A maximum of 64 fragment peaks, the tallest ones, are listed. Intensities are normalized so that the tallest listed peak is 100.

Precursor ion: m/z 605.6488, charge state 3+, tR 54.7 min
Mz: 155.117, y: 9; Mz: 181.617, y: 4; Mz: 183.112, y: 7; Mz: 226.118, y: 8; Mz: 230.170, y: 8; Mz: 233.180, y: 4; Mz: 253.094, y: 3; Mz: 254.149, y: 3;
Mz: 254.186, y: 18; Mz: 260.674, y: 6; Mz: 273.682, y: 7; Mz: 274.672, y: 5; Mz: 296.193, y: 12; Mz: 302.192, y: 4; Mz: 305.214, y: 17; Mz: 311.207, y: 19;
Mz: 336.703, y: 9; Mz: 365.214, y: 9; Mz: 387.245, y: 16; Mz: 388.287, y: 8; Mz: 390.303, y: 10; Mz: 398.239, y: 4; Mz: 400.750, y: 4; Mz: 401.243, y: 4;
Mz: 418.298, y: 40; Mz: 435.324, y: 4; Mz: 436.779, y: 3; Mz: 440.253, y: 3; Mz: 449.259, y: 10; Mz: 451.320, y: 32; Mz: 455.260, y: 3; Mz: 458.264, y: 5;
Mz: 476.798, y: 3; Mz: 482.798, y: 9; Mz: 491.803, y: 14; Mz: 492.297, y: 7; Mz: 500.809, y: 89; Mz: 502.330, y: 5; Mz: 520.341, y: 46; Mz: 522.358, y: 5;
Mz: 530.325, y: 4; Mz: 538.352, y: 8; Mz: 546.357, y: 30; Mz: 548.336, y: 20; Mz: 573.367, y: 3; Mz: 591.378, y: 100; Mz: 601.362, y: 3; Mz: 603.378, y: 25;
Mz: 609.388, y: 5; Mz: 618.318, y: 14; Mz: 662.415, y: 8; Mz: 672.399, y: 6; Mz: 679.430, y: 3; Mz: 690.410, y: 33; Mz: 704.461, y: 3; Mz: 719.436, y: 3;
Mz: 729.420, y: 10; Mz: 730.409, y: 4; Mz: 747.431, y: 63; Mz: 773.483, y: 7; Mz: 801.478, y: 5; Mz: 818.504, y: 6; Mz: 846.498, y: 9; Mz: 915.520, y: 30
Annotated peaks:
451.32 → y1+
618.32 → y2+
418.30 → b1+
546.36 → b2+
603.38 → b3+
690.41 → b4+
747.43 → b5+
846.50 → b6+
520.34 → y2-H3PO4+
260.67 → y2-H3PO4++
591.38 → y3-H3PO4+
296.19 → y3-H3PO4++
704.46 → y4-H3PO4+
672.40 → b4-H2O+
729.42 → b5-H2O+
730.41 → b5-NH3+
915.52 → b7-H3PO4+
390.30 → a1+
662.42 → a4+
719.44 → a5+
818.50 → a6+
305.21 → intact tag
Best match: [TMTpro]-LQGSGVS[Phospho]LAS[Phospho]K[TMTpro] [0.99]
Modified residues: a TMTpro tag on the N-terminus, phosphorylation on S7, phosphorylation on S10 and a TMTpro tag on K11
Calculated mass: 1813.9237 Da
Precursor mass error: +0.5 ppm
Protein: Neuroblast differentiation-associated protein AHNAK (AHNAK, Q09666)
Protein's organism: Homo sapiens
Order not fixed by the main ion series: S7-A9

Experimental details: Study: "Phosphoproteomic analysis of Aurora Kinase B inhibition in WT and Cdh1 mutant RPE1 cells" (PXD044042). The sample analysed here came from Homo sapiens. Conditions of this sample: strain: RPE1; material: cells; tmt mix: wild type and Cdh1 mutant, barasertib and untreated. Proteins were proteolysed with trypsin. How were the spectra acquired? On Orbitrap Eclipse, using HCD.